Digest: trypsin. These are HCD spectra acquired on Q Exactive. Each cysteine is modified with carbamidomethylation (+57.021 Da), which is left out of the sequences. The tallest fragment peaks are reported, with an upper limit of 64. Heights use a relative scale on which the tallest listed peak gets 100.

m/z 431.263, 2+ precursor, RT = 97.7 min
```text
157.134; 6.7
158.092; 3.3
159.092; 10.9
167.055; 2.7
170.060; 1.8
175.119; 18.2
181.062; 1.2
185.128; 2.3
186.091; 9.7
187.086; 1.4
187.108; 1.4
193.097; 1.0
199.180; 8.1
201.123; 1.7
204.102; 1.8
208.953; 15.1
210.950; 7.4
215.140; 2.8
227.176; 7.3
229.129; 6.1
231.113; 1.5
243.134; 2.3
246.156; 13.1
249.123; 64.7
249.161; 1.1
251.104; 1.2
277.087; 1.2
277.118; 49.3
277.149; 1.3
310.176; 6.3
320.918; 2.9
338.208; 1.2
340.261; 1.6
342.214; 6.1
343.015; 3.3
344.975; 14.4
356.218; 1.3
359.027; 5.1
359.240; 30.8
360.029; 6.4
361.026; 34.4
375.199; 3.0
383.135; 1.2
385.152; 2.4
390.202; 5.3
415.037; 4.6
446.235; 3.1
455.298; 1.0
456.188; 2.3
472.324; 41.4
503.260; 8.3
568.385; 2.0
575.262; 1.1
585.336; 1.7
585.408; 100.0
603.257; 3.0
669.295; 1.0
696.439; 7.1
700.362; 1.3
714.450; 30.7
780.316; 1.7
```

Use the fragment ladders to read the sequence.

The precursor m/z of 431.263 at charge 2+ translates to a neutral mass of 860.511 Da.

y series, read from the C-terminus, starting from water plus a proton (19.018):
y1 175.119: +156.101 = R
y2 246.156: +71.037 = A
y3 359.240: +113.084 = L/I
y4 472.324: +113.084 = L/I
y5 585.408: +113.084 = L/I
y6 714.450: +129.042 = E
Intact peptide (MH+) less the final y ion: 147.07 = F

b ions read from the N-terminal end; the starting point is a proton (1.007):
b2 277.118: +276.111 = a gap that fits E + F (order open)
b3 390.202: +113.084 = L/I

The spectrum is assigned to FELIIAR, calculated mass 860.512 Da. The steps do not tell L from I, so the letters chosen there are not shown by the ladders.

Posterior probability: 99%
Labelled peaks:
157.134: int(IA-CO)
158.092: y1-NH3
175.119: y1
185.128: int(IA)
199.180: int(LI-CO)
215.140: int(EL-CO)
227.176: int(LI)
229.129: y2-NH3
243.134: int(EL)
246.156: y2
249.123: a2
277.118: b2
338.208: int(ELI-H2O)
340.261: int(LII)
342.214: y3-NH3
356.218: int(ELI)
359.240: y3
390.202: b3
455.298: y4-NH3
472.324: y4
568.385: y5-NH3
585.408: y5
696.439: y6-H2O
714.450: y6